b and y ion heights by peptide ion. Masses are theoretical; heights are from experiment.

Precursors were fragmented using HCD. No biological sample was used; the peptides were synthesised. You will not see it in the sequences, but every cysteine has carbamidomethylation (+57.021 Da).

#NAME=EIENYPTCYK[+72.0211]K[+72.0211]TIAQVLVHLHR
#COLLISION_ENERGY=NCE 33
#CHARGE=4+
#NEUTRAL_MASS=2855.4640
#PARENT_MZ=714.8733
[562.321,100] [y4]
[774.473,99] [y6]
[743.946,78] [y12 2+]
[1072.637,76] [y9]
[661.389,70] [y5]
[643.888,68] [y11 2+]
[175.119,67] [y1]
[873.542,56] [y7]
[1001.600,48] [y8]
[536.822,48] [y9 2+]
[425.262,37] [y3]
[312.178,34] [y2]
[593.364,32] [y10 2+]
[649.283,31] [b5]
[844.004,26] [y13 2+]
[1185.721,24] [y10]
[1286.769,23] [y11]
[243.134,22] [b2]
[925.536,21] [y14 2+]
[486.219,17] [b4]
[563.005,14] [y13 3+]
[811.410,12] [b19 3+]
[281.664,12] [y4 2+]
[437.275,9] [y7 2+]
[387.740,8] [y6 2+]
[501.304,7] [y8 2+]
[331.198,7] [y5 2+]

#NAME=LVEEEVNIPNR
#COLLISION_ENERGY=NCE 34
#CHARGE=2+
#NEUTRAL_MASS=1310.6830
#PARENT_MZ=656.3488
[1099.538,100] [y9]
[386.215,74] [y3]
[970.495,42] [y8]
[613.342,40] [y5]
[712.410,37] [y6]
[841.453,37] [y7]
[213.160,34] [b2]
[499.299,16] [y4]
[175.119,12] [y1]
[1198.606,9] [y10]
[342.202,8] [b3]
[600.288,5] [b5]
[471.245,5] [b4]
[289.162,2] [y2]
[699.356,1] [b6]
[926.483,1] [b8]
[813.399,1] [b7]

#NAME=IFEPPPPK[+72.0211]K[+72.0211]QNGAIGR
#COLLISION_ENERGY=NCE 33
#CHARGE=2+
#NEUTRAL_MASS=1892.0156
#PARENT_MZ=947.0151
[655.365,100] [y11 2+]
[752.418,94] [y13 2+]
[703.891,67] [y12 2+]
[1309.722,49] [y11]
[1406.775,34] [y12]
[1503.828,22] [y13]
[1212.670,22] [y10]
[606.838,19] [y10 2+]
[261.160,13] [b2]
[915.501,6] [y8]
[715.385,4] [y7]
[587.326,4] [y6]
[232.140,4] [y2]
[1115.617,4] [y9]
[175.119,4] [y1]
[390.202,3] [b3]
[584.308,3] [b5]
[473.283,2] [y5]
[345.224,2] [y3]
[558.312,2] [y9 2+]
[487.255,2] [b4]
[1632.870,2] [y14]
[681.361,1] [b6]

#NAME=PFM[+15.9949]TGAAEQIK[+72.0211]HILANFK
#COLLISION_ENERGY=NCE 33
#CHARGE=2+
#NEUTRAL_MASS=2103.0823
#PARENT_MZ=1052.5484
[245.128,100] [b2]
[479.261,72] [y4]
[392.164,71] [b3]
[592.345,64] [y5]
[842.488,55] [y7]
[408.224,46] [y3]
[705.429,41] [y6]
[1042.604,40] [y8]
[294.181,35] [y2]
[1483.827,35] [y12]
[1155.688,27] [y9]
[1611.885,23] [y14]
[147.113,22] [y1]
[1712.933,22] [y15]
[1412.790,21] [y11]
[949.408,15] [b9]
[493.212,15] [b4]
[621.270,14] [b6]
[1283.747,13] [y10]
[700.337,12] [b12 2+]
[1062.492,12] [b10]
[1554.864,11] [y13]
[806.446,9] [y14 2+]
[856.970,8] [y15 2+]
[1399.667,8] [b12]
[550.233,8] [b5]
[821.350,8] [b8]
[692.307,7] [b7]
[1004.022,6] [y17 2+]
[777.936,4] [y13 2+]